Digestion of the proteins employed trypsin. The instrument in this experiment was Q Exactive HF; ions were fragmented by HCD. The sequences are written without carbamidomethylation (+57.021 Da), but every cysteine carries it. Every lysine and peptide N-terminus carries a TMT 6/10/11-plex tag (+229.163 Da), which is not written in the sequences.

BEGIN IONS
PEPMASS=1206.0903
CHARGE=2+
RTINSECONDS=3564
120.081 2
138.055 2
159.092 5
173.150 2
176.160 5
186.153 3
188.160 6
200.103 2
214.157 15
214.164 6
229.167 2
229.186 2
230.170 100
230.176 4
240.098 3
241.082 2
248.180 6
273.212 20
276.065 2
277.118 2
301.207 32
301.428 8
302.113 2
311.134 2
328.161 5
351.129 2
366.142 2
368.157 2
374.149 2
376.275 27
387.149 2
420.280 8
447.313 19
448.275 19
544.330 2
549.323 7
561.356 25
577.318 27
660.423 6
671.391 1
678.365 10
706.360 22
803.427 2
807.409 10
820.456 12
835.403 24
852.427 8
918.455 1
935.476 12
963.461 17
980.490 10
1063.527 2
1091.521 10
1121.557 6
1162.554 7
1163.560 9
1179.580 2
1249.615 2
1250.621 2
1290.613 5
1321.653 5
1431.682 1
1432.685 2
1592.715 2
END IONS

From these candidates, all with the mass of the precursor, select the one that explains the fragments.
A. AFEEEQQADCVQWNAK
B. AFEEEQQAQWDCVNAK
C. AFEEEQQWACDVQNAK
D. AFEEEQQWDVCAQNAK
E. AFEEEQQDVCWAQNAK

Final answer: B, AFEEEQQAQWDCVNAK. b and y ions with a match: 12 for A, 17 for B, 11 for C, 10 for D and 10 for E.

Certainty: high
Labelled peaks:
m/z 120.081: immonium F
m/z 159.092: immonium W
m/z 200.103: internal-QA
m/z 230.170: cleaved tag
m/z 273.212: a1
m/z 276.065: internal-DC
m/z 277.118: internal-FE
m/z 301.207: b1
m/z 302.113: internal-WD
m/z 328.161: internal-QQA
m/z 374.149: internal-CVN
m/z 376.275: y1
m/z 387.149: internal-EEQ
m/z 420.280: a2
m/z 447.313: y2
m/z 448.275: b2
m/z 544.330: y3-17
m/z 549.323: a3
m/z 561.356: y3
m/z 577.318: b3
m/z 660.423: y4
m/z 678.365: a4
m/z 706.360: b4
m/z 803.427: y5-17
m/z 807.409: a5
m/z 820.456: y5
m/z 835.403: b5
m/z 918.455: y6-17
m/z 935.476: y6
m/z 963.461: b6
m/z 1063.527: a7
m/z 1091.521: b7
m/z 1121.557: y7
m/z 1162.554: b8
m/z 1163.560: b8 isotope
m/z 1249.615: y8
m/z 1250.621: y8 isotope
m/z 1290.613: b9
m/z 1431.682: y10-17
m/z 1432.685: y10-17 isotope